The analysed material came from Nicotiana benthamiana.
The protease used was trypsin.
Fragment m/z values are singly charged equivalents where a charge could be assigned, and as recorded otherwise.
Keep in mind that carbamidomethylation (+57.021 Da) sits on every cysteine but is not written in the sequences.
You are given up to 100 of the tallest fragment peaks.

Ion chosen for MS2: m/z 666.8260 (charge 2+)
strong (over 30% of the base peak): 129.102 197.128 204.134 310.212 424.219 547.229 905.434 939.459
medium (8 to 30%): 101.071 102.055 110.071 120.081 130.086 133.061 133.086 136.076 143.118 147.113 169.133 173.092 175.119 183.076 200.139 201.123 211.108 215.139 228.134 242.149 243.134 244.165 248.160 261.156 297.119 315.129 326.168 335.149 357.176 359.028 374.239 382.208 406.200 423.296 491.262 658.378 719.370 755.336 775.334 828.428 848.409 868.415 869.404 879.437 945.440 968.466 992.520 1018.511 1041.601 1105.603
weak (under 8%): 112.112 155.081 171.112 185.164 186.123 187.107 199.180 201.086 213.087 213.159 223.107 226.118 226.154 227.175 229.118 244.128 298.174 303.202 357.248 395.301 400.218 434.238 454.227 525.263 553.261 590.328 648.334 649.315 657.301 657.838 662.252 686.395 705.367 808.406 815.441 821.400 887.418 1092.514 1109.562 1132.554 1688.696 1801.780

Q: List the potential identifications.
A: EANIGEEVGWTK (firm)

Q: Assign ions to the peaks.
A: a1 = 102.055, y1-H2O = 129.102, y1-NH3 = 130.086, y1 = 147.113, a2 = 173.092, b2-H2O = 183.076, b2 = 201.086, y2 = 248.160, b3-H2O = 297.119, b3 = 315.129, y3 = 434.238, y4 = 491.262, y5 = 590.328, y6 = 719.370, y7 = 848.409, y8-H2O = 887.418, y8 = 905.434, y9 = 1018.511, y10 = 1132.554

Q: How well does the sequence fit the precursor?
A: m/z (calc) = 666.8251; error = +1.3 ppm.

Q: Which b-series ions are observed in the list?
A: b2 and b3.

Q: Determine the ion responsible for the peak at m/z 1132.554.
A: m/z 1132.554: y10, the last 10 residues (NIGEEVGWTK), charge 1+.

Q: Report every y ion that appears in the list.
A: y1, y2, y3, y4, y5, y6, y7, y8, y9 and y10.